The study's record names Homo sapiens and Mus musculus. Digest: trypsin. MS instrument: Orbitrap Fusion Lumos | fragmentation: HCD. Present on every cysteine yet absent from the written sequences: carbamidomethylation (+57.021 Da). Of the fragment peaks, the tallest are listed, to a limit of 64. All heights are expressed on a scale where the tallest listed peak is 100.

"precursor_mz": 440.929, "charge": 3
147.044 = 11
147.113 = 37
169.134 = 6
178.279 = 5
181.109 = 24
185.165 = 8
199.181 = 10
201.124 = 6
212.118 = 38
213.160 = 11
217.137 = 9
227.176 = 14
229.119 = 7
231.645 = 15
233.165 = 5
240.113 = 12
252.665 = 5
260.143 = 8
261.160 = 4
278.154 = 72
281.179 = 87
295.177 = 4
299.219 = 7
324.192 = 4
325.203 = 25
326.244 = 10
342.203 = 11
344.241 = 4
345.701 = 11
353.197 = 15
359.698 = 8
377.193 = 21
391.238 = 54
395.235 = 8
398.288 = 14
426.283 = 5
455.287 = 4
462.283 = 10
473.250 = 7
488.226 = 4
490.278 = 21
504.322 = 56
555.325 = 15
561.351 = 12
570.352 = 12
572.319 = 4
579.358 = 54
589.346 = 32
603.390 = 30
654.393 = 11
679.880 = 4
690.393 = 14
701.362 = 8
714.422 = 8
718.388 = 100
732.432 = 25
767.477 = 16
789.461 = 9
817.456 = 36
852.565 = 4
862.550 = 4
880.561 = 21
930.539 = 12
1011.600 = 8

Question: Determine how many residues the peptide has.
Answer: 11 amino acid residues.

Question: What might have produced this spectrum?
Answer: YGRIVEVLLMK
Chance of being right: 0.99
Alternative assignments: n/a

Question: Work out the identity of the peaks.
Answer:
* 147.113 = y1
* 278.154 = y2
* 391.238 = y3
* 504.322 = y4
* 252.665 = y4++
* 603.390 = y5
* 732.432 = y6
* 579.358 = y10++
* 377.193 = b3
* 490.278 = b4
* 589.346 = b5
* 295.177 = b5++
* 718.388 = b6
* 359.698 = b6++
* 817.456 = b7
* 930.539 = b8
* 260.143 = y2-H2O
* 714.422 = y6-H2O
* 570.352 = y10-H2O++
* 473.250 = b4-NH3
* 572.319 = b5-NH3
* 701.362 = b6-NH3
* 462.283 = a4
* 561.351 = a5
* 690.393 = a6
* 789.461 = a7
* 185.165 = IV-CO internal
* 199.181 = LL-CO internal
* 201.124 = VE-CO internal
* 213.160 = IV internal
* 227.176 = LL internal
* 229.119 = VE internal
* 324.192 = IVE-H2O internal
* 326.244 = VLL internal
* 342.203 = IVE internal
* 426.283 = GRIV internal
* 455.287 = EVLL internal

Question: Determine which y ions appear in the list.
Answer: y1, y2, y3, y4, y5, y6 and y10.

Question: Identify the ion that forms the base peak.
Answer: That's b6 at m/z 718.388, in other words the first 6 residues (YGRIVE), charge 1+.

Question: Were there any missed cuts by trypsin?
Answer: Missed after R3; count 1.